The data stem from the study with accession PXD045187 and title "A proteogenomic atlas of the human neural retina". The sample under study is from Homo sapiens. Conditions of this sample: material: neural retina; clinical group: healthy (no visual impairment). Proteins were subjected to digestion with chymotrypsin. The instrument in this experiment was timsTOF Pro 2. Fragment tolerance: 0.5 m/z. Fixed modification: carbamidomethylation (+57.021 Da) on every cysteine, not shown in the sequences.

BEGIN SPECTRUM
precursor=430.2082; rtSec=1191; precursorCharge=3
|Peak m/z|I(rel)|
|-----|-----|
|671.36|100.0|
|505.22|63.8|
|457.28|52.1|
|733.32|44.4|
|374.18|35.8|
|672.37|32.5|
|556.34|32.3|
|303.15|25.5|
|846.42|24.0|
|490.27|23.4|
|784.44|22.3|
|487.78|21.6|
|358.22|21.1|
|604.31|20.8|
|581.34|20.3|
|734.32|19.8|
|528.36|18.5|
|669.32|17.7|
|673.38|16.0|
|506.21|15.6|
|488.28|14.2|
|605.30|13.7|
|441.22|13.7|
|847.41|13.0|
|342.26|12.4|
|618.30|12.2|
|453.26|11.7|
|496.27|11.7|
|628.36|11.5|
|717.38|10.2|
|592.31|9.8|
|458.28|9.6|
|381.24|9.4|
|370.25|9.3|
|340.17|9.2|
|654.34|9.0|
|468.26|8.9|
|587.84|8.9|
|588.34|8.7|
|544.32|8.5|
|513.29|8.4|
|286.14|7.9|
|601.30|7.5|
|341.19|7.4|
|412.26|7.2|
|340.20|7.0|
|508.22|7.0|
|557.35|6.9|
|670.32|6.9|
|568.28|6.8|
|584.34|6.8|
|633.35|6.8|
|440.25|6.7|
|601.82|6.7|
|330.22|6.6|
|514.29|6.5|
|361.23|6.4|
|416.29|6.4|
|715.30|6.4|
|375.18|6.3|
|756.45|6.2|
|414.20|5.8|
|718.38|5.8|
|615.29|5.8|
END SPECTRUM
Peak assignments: y2 303.15; y3 374.18; y4 505.22; y5 618.30; y6 733.32; y9^2+ 544.32; b3 358.22; b4 457.28; b5 556.34; b6 671.36; b7 784.44; y6-18 715.30; b3-18 340.17; b4-17 440.25; a3 330.22; y3 13C 375.18; y4 13C 506.21; b5 13C 557.35; b6 13C 672.37; y6 13C 734.32
Best candidate: SNRVVDLMAHM[+15.9949] (0.95)
Mods: oxidation on M11
Calculated monoisotopic mass: 1287.6064 Da
Mass error: -2.8 ppm
Matched intensity: 53%
Backbone bonds with an ion: 8 of 10
From protein: Glyceraldehyde-3-phosphate dehydrogenase (GAPDH, P04406)
Position in protein: 321-331
Species: Homo sapiens
Neutral mass: 1287.603 Da
Peptide ends: one end was not made by the enzyme